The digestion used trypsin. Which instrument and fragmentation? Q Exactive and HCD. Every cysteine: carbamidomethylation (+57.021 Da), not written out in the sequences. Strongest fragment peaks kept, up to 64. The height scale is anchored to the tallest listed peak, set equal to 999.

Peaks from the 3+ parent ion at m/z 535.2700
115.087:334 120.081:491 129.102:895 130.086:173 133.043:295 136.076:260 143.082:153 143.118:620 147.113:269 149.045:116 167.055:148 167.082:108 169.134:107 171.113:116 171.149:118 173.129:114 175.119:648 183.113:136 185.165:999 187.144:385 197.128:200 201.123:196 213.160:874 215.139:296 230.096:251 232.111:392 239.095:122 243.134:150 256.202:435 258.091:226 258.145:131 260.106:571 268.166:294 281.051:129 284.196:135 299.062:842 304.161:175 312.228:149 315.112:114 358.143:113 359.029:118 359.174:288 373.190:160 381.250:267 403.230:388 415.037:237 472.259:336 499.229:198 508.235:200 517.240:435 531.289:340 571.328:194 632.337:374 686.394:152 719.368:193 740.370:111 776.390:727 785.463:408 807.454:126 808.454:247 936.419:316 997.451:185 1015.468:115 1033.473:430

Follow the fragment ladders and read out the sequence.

The precursor, m/z 535.2700 with charge state 3+, has neutral mass 1602.788 Da.

y ladder, read from the C-terminal end, beginning with water plus a proton (19.018):
y1 175.119: +156.101 = R
y2 304.161: +129.042 = E
y3 403.230: +99.069 = V
y4 531.289: +128.059 = Q
y5 632.337: +101.048 = T
y6 719.368: +87.031 = S
y7 776.390: +57.022 = G
y8 936.419: +160.029 = C(+57.02)
y9 1033.473: +97.054 = P
MH+ - last y ion: 570.32 = a stretch that the mass alone does not identify

Start at 1.007 (a proton) and follow the b series from the N-terminus:
b2 213.160: +212.153 = possibly L/I + V
b3 312.228: +99.068 = V
b4 472.259: +160.031 = C(+57.02)
b5 571.328: +99.069 = V

From these steps alone: <gap 212.153>VCVPCGSTQVER.

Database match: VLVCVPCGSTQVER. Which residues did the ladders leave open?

212.153 = VL (calculated 212.152)
Total: 1602.786 Da calculated, 1602.788 Da from the precursor.

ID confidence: firm
Marked peaks:
ion	m/z
a2	185.165
b2	213.160
y7	776.390
y1	175.119
y9^2+	517.240
y9	1033.473
y3	403.230
y5	632.337
y4	531.289
b4	472.259
y8	936.419
immonium C(cam)	133.043
VCV internal	359.174
y9-H2O^2+	508.235
b5	571.328
y6	719.368
y2	304.161
LVC internal	373.190
b3	312.228
y9-H2O	1015.468
PCG internal	315.112